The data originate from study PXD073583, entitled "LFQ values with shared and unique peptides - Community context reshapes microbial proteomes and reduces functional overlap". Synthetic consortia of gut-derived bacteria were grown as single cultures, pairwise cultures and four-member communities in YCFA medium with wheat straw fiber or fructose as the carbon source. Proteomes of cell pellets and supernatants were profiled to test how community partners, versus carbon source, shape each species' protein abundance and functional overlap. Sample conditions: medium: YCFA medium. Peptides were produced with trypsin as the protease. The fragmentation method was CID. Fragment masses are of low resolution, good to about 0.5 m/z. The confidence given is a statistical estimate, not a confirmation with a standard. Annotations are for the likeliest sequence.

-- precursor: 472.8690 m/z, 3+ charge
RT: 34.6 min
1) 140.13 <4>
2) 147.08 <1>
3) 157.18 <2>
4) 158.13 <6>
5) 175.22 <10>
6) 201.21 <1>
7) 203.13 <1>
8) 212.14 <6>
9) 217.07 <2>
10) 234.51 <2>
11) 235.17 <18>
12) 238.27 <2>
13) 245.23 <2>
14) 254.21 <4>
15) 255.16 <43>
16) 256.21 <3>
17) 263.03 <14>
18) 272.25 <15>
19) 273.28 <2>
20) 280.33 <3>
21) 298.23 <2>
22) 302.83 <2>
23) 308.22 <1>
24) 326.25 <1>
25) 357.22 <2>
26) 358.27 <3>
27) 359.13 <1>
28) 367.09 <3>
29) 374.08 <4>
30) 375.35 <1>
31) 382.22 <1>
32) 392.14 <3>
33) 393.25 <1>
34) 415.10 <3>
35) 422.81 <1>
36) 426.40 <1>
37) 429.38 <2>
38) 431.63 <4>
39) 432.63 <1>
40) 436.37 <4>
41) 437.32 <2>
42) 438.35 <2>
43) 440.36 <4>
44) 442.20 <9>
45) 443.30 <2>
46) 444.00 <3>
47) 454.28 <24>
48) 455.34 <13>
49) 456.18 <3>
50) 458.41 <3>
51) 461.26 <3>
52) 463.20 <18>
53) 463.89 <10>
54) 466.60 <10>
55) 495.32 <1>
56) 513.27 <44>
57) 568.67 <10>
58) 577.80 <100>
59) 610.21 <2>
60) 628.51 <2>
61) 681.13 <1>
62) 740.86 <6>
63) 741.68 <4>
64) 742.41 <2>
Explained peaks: 175.22 -> y1; 302.83 -> y5^2; 367.09 -> y6^2; 431.63 -> y7^2; 513.27 -> y8^2; 577.80 -> y9^2; 263.03 -> b2; 392.14 -> b3; 158.13 -> y1-NH3; 568.67 -> y9-H2O^2; 374.08 -> b3-H2O; 235.17 -> a2
Peptide: DFEYEEDADKR
Match confidence: almost certain, 99%
Mods: none
Molecular formula: C60H85N15O25
Monoisotopic mass: 1415.5841 Da
Precursor mass error: +0.8 ppm
Bond coverage: 6 of 10
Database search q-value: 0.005
Source protein: Beta-galactosidase (SAMN02745229_03263, A0A1M6C3T4)
Protein's organism: Butyrivibrio fibrisolvens
Residues whose order the peaks leave open: D1-F2, D7-K10